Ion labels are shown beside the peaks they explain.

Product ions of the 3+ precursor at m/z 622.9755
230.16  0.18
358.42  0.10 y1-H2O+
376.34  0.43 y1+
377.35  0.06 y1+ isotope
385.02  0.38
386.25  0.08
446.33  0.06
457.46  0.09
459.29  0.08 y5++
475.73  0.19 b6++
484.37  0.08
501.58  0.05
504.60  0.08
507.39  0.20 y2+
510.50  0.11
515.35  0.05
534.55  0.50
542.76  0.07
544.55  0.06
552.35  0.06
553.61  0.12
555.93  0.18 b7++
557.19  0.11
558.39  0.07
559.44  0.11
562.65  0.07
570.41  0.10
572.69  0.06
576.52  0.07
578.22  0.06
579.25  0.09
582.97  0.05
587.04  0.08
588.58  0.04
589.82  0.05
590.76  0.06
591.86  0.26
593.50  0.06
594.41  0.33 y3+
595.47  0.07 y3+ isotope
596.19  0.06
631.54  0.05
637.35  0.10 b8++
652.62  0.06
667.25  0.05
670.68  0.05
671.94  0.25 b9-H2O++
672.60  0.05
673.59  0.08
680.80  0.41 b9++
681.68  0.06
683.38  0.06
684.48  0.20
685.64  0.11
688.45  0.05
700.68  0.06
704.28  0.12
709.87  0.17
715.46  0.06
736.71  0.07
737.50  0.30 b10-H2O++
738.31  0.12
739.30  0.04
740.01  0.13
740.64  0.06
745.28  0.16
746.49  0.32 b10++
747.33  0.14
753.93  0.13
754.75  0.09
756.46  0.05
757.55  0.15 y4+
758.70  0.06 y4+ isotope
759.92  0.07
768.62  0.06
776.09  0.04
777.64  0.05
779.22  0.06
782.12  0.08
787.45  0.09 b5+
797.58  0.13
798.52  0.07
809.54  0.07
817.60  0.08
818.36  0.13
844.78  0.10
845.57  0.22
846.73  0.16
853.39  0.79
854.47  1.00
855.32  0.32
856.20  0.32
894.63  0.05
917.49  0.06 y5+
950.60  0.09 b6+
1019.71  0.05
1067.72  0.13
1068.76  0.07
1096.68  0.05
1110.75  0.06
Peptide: [TMT6plex]-NSLENYC[Carbamidomethyl]YSMK[TMT6plex]
ID confidence: highly likely, 90%
Runners-up: n/a
Chemical formula: C75[13C]8H129N17[15N]2O25S2; Calculated mass: 1865.9058 Da; Precursor error: -0.6 ppm; Share of listed intensity explained: 26%; Backbone bonds with an ion: 6 of 10; Residues the ladder does not order: N1-N5

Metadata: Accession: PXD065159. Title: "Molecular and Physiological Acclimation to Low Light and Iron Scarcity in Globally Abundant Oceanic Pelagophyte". The sample analysed here came from Pelagomonas calceolata. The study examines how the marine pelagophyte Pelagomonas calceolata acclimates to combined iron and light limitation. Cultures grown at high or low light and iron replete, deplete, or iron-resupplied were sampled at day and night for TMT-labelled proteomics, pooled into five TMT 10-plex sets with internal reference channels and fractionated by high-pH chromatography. Experimental condition: strain: CCMP1756; material: cells; medium: Aquil synthetic seawater; mixed conditions: iron replete, deplete and resupply at high and low light, day and night, plus pooled reference; fraction: 10. The digesting enzyme was trypsin. Data were collected with CID fragmentation on LTQ Orbitrap Velos. The fragment scans are low resolution (about ±0.5 m/z).